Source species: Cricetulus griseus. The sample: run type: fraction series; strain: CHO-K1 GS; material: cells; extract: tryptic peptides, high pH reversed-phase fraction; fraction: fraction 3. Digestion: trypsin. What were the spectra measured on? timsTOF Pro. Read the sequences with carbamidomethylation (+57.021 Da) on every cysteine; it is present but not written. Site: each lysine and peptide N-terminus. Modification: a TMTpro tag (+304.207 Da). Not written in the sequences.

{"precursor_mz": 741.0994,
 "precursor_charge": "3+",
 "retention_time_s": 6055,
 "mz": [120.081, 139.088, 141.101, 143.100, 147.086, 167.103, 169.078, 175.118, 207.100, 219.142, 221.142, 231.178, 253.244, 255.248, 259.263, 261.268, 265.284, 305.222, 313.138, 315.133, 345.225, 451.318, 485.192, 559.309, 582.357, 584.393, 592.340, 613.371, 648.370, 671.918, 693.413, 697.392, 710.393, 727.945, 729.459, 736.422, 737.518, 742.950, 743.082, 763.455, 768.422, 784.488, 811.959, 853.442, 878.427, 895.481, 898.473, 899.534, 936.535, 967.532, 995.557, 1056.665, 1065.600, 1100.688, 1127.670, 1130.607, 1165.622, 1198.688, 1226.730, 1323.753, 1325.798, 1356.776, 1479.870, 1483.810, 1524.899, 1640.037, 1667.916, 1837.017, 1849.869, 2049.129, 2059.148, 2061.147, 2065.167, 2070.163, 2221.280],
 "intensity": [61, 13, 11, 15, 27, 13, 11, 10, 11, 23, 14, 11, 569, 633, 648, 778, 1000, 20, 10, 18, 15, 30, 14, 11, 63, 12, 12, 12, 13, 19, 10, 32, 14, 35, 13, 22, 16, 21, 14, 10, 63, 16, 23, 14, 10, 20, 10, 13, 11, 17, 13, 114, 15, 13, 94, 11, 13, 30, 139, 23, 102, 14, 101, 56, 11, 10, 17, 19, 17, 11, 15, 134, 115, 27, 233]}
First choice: KFGDAVVQADMK
Match confidence: 90%
Other contenders: none close
Monoisotopic mass: 2220.2758 Da
Precursor mass error: +0.3 ppm
Explained intensity: 15%
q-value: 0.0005
Observed mass: 2220.276 Da
Annotated peaks:
120.081  Imm-F
451.318  y1+
582.357  y2+
697.392  y3+
737.518  b1+
768.422  y4+
811.959  b10-NH3++
995.557  y6+
1127.670  b5+
1226.730  b6+
1325.798  b7+
1524.899  b9+
2221.280  prec+